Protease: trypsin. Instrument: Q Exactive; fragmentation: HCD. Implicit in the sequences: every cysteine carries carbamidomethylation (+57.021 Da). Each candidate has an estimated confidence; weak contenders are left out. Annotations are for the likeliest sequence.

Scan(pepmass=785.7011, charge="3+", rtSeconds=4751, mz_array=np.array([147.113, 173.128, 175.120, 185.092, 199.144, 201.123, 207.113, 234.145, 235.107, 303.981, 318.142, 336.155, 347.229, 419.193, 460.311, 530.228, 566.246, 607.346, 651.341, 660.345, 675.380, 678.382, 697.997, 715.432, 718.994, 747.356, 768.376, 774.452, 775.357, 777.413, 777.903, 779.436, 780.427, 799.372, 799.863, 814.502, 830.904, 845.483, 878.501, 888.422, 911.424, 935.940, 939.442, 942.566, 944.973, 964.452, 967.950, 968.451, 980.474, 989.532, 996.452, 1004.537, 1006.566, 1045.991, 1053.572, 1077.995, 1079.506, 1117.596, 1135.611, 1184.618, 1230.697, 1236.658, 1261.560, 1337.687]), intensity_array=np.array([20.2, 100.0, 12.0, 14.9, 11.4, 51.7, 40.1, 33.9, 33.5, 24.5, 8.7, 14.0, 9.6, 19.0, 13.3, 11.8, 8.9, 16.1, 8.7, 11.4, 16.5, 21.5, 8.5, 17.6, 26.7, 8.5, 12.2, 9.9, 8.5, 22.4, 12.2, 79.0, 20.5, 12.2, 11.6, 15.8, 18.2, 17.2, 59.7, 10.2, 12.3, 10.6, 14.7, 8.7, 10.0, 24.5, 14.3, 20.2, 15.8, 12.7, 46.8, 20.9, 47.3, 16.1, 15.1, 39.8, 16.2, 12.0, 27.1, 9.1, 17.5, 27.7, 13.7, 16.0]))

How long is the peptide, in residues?
Residues: 22.

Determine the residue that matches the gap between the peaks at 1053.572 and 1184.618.
The separation is 131.046, consistent with methionine (M) at residue mass 131.040.

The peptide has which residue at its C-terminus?
Arginine [R].

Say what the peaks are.
y1+ +R 175.120; y6+ 675.380; y7+ +V 774.452; y8+ +A 845.483; y10+ +AH 1053.572; y11+ +M 1184.618; y15++ 830.904; y17++ +GC 939.442; y18++ +G 967.950; y19++ +G 996.452; y20++ +Y 1077.995; y20+++ 718.994; b2+ +TV 201.123; y20-CH4SO++ 1045.991; a2+ 173.128; y18++ iso1 968.451

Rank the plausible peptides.
TVYGGGCSEM[+15.9949]LMAHAVTQLASR 90% or TVYGGGCSEMLM[+15.9949]AHAVTQLASR 10%
Positional isomers that this scan does not fully resolve.
Apparently also in the isolation window: SFTTEQVTAM[+15.9949]LLSK [z=2] - y1+ 147.113; y2+ 234.145; b2+ 235.107; b3+ 336.155; y3+ 347.229; y4+ 460.311; b5+ 566.246; y5+ 607.346; y6+ 678.382; y7+ 779.436; y8+ 878.501; y9+ 1006.566; y10+ 1135.611; y11+ 1236.658